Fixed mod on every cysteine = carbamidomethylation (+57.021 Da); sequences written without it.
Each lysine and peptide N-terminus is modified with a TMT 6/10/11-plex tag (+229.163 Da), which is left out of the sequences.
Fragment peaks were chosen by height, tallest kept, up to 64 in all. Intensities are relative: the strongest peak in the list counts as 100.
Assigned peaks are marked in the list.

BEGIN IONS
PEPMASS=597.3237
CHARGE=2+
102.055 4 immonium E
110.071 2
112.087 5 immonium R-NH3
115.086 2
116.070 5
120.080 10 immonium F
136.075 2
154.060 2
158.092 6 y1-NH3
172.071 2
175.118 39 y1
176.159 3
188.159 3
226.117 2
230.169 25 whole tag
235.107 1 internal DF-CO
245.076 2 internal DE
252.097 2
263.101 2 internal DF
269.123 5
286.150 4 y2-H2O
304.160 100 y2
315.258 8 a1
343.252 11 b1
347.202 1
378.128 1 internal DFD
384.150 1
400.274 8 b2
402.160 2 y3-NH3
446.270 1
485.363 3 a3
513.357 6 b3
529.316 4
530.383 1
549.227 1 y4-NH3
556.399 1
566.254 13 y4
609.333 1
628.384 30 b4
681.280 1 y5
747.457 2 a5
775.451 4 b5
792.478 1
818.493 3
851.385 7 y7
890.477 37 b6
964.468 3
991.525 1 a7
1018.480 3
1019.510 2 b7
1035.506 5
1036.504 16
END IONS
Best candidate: LGLDFDER
P(correct): 99%
Formula: C50[13C]4H85N12[15N]O17 | Calculated mass: 1192.6291 Da | Mass error: +3.1 ppm | Share of listed intensity explained: 82% | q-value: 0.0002 | Protein's organism: Nematostella vectensis | Measured neutral mass: 1192.633 Da | Stretches of unproven order: none

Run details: organism=Nematostella vectensis. Sample details: material: decellularized mesoglea (extracellular matrix). The peptides come from proteins digested with trypsin. Recorded on Q Exactive.